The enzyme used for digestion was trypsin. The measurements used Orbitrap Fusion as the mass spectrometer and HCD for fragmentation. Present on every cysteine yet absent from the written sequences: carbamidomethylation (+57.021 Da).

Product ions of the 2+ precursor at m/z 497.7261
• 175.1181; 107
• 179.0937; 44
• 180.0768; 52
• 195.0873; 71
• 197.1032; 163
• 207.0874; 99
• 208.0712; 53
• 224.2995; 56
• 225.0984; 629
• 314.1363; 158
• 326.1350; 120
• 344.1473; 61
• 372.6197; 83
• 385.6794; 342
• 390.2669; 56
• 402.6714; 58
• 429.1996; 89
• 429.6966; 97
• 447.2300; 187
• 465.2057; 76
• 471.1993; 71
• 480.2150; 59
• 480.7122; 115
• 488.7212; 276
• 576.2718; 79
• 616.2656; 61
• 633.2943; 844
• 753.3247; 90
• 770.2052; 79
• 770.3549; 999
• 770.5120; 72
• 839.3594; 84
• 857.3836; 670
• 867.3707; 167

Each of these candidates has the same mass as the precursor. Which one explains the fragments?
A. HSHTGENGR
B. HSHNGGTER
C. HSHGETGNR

C.

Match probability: 99%
Identified fragments: 770.3549 [y7], 633.2943 [y6], 857.3836 [y8], 225.0984 [b2], 385.6794 [y7++], 488.7212 [precursor-H2O++], 447.2300 [y4], 197.1032 [a2], 175.1181 [y1], 207.0874 [b2-H2O], 753.3247 [y7-NH3], 429.1996 [y8++], 576.2718 [y5], 195.0873 [int. HG], 616.2656 [y6-NH3], 344.1473 [b3-H2O]